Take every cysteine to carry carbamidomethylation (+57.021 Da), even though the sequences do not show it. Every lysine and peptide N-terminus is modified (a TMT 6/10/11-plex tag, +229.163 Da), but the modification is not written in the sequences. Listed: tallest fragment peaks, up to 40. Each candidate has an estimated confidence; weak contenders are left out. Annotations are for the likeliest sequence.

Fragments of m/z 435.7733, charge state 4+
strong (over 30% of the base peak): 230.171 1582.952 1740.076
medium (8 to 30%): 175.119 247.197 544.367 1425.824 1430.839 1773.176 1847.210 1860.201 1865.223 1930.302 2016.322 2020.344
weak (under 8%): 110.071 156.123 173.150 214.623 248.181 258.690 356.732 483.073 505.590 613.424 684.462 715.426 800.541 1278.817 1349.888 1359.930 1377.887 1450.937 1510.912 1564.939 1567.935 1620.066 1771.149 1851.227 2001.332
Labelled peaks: y(1) at 175.12, cleaved tag at 230.17, b(6) at 1278.82, a(7) at 1349.89, b(7) at 1377.89, prec at 1740.08
Best hit: GKGYKGVTSR, probability 0.90
PTMs: only the fixed ones
Chemical formula: C69[13C]12H137N18[15N]3O20
Theoretical neutral mass: 1739.0662 Da
Mass error: -1.2 ppm
Share of listed intensity explained: 28%
Cleavages seen: 3 of 9
Neutral mass: 1739.064 Da

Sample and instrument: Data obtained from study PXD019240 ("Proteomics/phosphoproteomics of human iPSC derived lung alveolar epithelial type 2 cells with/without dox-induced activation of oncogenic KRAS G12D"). Organism of origin: Homo sapiens. Recorded for this sample: strain: iPSC line with NKX2-1 GFP and SFTPC tdTomato reporters; material: iPSC-derived alveolar epithelial type 2 cells; genotype: doxycycline-inducible KRAS G12D in AAVS1; extract: phosphopeptide enrichment; tmt mix: doxycycline vs vehicle. Cleaved with trypsin. The instrument was Q Exactive HF-X. Peaks come from MaxQuant's processed lists, in which most multiply charged fragments are given as 1+.